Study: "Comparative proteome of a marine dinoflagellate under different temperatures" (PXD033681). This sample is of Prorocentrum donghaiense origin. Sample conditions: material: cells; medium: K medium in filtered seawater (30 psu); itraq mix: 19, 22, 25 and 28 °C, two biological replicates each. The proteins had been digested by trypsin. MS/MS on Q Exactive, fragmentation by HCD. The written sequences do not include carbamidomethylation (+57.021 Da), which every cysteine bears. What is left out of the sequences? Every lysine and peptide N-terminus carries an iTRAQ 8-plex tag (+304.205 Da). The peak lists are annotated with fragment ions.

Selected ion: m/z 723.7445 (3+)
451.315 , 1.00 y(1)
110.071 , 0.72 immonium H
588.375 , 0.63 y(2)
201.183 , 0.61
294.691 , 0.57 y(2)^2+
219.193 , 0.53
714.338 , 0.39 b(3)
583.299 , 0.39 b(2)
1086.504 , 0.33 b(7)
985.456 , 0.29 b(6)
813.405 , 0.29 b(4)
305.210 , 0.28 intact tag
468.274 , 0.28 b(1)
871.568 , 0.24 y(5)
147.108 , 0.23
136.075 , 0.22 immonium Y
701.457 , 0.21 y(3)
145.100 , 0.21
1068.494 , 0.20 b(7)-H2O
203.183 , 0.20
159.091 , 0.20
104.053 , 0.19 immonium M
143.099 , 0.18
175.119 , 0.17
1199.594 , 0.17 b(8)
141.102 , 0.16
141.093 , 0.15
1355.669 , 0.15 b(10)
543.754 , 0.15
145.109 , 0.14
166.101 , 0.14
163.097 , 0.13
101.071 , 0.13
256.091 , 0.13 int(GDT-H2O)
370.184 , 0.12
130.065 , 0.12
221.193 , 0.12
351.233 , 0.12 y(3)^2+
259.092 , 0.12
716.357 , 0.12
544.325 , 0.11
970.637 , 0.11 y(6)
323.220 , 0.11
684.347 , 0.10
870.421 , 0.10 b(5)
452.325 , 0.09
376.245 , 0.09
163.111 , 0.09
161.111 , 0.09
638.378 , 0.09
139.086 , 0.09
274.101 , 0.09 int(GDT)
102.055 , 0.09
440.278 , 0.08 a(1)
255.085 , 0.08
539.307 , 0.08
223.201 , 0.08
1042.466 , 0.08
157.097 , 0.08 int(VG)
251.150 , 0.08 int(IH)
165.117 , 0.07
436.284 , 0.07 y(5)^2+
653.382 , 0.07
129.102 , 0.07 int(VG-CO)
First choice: YN[Deamidated]MVGDTLVGIIHK
How sure: 99%
Formula: C84[13C]14H161N23[15N]2O27S
Monoisotopic mass: 2168.2125 Da
Precursor mass error: -0.4 ppm
Explained intensity: 58%
Cleavages seen: 13 of 13
Source protein: DUF6815 domain-containing protein (PCOR1329_LOCUS55103, A0ABN9V6D5)
Residues: 402-415
Measured neutral mass: 2168.212 Da
Order not fixed by the main ion series: none